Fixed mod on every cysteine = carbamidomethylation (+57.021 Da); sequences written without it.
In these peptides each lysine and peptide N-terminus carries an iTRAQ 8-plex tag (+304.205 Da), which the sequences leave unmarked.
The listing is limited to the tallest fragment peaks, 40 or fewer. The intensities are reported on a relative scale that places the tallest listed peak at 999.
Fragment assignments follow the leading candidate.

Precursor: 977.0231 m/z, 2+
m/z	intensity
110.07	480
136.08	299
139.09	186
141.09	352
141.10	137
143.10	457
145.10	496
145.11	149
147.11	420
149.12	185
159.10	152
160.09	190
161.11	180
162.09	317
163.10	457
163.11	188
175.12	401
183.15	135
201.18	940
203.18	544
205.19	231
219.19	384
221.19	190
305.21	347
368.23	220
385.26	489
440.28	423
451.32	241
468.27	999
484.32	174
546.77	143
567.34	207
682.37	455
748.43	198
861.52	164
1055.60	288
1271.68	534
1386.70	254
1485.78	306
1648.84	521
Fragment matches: 110.07 [Imm-H], 136.08 [Imm-Y], 175.12 [y1], 368.23 [y3-NH3], 385.26 [y3], 440.28 [a1], 468.27 [b1], 484.32 [y4], 546.77 [b7 2+], 567.34 [b2], 682.37 [b3], 748.43 [y6], 861.52 [y7], 1055.60 [y9], 1271.68 [y11], 1386.70 [y12], 1485.78 [y13]
Potential peptides:
1) YVDSEGHLYTVPIR (99%)
Error: +0.3 ppm
Explained intensity: 45%
Bonds covered: 9 of 13
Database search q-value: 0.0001
Protein match: Caveolin-1 (CAV1, Q03135)
Location: 6-19
Precursor neutral mass: 1952.032 Da

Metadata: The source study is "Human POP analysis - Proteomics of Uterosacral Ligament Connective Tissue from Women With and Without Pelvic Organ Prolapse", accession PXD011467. The sample under study is from Homo sapiens. Conditions of this sample: material: uterosacral ligament connective tissue. Enzyme: trypsin. The peptides were measured on Q Exactive.